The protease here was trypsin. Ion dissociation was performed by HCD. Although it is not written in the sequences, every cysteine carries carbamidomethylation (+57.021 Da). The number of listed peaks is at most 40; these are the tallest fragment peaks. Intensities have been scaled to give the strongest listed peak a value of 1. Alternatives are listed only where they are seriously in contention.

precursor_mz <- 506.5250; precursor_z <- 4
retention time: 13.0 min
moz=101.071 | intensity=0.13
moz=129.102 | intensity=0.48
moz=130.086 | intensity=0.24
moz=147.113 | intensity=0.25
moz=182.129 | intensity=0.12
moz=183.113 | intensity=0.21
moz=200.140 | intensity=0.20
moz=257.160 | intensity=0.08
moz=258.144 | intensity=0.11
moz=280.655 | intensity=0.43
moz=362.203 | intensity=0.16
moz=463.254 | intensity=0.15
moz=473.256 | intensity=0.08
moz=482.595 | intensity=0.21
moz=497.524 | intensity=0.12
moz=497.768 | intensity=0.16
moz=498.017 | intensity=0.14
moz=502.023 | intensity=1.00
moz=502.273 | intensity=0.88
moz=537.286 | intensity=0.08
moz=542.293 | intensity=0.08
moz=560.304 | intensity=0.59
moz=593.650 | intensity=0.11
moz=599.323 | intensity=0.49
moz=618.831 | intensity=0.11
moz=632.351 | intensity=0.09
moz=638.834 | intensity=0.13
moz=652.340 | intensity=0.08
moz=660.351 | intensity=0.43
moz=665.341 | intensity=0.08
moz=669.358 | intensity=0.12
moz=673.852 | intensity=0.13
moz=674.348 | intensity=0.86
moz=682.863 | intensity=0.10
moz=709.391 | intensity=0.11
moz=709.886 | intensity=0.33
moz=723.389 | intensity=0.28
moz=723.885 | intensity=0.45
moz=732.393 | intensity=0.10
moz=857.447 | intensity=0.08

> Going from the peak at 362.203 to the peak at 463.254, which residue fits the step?
A gap of 101.051 fits threonine (T), residue mass 101.048.

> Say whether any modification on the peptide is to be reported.
None.

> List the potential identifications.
{"QVSVHRSQRGGTAVPTSQK": 0.99}

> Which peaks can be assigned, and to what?
m/z 101.071: a1
m/z 129.102: y1-H2O
m/z 130.086: y1-NH3
m/z 147.113: y1
m/z 200.140: a2
m/z 257.160: y2-H2O
m/z 258.144: y2-NH3
m/z 280.655: y5++
m/z 362.203: y3
m/z 463.254: y4
m/z 473.256: y10++
m/z 502.023: p-H2O++++
m/z 502.273: p-NH3++++
m/z 537.286: y15+++
m/z 542.293: y5-H2O
m/z 560.304: y5
m/z 599.323: y17+++
m/z 632.351: y18+++
m/z 638.834: b12-NH3++
m/z 673.852: b13-H2O++
m/z 674.348: b13-NH3++
m/z 682.863: b13++
m/z 723.389: b14-H2O++
m/z 723.885: b14-NH3++
m/z 732.393: b14++

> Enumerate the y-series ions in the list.
y1, y3, y4, y5, y10, y15, y17 and y18.

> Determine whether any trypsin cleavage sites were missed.
The count is 2, after R6 and R9.